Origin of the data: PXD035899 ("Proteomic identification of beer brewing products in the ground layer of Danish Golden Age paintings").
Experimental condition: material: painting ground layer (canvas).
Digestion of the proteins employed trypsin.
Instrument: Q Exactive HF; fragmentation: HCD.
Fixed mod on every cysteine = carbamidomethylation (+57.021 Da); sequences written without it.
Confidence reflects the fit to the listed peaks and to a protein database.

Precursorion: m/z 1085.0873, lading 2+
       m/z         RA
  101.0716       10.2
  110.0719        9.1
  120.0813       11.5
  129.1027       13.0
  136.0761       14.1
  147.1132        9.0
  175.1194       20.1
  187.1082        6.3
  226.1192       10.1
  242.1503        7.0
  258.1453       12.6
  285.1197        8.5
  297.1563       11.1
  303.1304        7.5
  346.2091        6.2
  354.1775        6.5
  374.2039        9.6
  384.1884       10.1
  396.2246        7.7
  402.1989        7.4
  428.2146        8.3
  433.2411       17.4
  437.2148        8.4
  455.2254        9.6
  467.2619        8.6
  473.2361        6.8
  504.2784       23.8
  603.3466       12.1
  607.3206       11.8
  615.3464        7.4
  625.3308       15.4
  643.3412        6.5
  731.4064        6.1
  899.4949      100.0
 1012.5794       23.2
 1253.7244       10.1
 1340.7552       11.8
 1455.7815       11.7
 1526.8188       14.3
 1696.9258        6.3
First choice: GSTGVAGLADSGLALPAQVASAQK
Conf.: very strong, 99%
Could also be: none in contention
Modifications: none | Intensity explained: 79% | Bonds covered: 15 of 23 | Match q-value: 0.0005 | Residues whose order the peaks leave open: G1-G4, G7-L8, G12-A14, P16-A17, A22-Q23
Labelled peaks: 101.07 (immonium Q); 129.10 (y1-H2O); 147.11 (y1); 242.15 (internal AGL); 258.15 (y2-NH3); 285.12 (b4-H2O); 297.16 (internal PAQ); 303.13 (b4); 346.21 (y3); 374.20 (a5); 384.19 (b5-H2O); 396.22 (internal PAQV); 402.20 (b5); 433.24 (y4); 455.23 (b6-H2O); 467.26 (internal PAQVA); 473.24 (b6); 504.28 (y5); 603.35 (y6); 615.35 (a8); 625.33 (b8-H2O); 643.34 (b8); 731.41 (y7); 899.49 (y9); 1012.58 (y10); 1253.72 (y13); 1340.76 (y14); 1455.78 (y15); 1526.82 (y16); 1696.93 (y18)